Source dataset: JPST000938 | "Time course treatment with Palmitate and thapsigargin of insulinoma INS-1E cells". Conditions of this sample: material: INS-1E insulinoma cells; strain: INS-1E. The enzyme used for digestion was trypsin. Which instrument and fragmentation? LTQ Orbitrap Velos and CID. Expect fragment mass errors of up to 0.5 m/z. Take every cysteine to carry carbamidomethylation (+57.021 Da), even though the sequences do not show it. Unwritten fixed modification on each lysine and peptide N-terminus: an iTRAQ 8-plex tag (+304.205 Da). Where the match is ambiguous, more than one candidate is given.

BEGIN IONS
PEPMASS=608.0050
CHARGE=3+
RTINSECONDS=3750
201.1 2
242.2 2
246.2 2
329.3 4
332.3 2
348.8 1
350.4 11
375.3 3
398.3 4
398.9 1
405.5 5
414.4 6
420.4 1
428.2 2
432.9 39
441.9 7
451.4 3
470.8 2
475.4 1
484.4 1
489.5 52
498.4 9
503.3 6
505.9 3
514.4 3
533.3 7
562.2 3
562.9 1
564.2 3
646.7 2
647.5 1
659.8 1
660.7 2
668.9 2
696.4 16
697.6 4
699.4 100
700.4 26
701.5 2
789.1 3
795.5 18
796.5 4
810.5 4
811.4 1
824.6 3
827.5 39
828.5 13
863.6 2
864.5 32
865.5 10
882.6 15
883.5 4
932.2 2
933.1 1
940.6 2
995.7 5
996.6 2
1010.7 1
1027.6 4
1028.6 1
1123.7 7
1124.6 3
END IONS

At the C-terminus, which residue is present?
Arginine (R).

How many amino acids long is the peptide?
A total of 13 residues.

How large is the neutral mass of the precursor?
Using (m/z − 1.00728) × 3, the mass is 1820.993 Da.

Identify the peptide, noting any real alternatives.
DLYVSIQPVQEAR [99%]

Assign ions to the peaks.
{"y6": 699.4, "b6-18^2+": 489.5, "y7": 827.5, "b5-18": 864.5, "y6 13C": 700.4, "b4": 795.5, "b3": 696.4, "b5": 882.6, "y7 13C": 828.5, "y6^2+": 350.4, "b5-18 13C": 865.5, "b6^2+": 498.4, "b2": 533.3, "b7": 1123.7, "y4": 503.3, "y7^2+": 414.4, "b6": 995.7, "b4 13C": 796.5, "b5 13C": 883.5, "y9": 1027.6, "b3 13C": 697.6, "y7-17": 810.5, "b7 13C": 1124.6, "y9^2+": 514.4, "y10^2+": 564.2, "y3": 375.3, "b11^2+": 789.1, "b12^2+": 824.6, "b9^2+": 660.7, "b6 13C": 996.6, "y8": 940.6, "y9 13C": 1028.6, "y7-17 13C": 811.4}

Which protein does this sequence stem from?
RNA 3'-terminal phosphate cyclase (Rtca, A0A8I6AF49, Rattus norvegicus), residues 224 to 236.

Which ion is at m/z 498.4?
Peak at m/z 498.4, assigned b6^2+: the first 6 residues (DLYVSI), charge 2+.

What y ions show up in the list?
y3, y4, y6, y7, y8, y9 and y10.

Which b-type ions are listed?
b2, b3, b4, b5, b6, b7, b9, b11 and b12.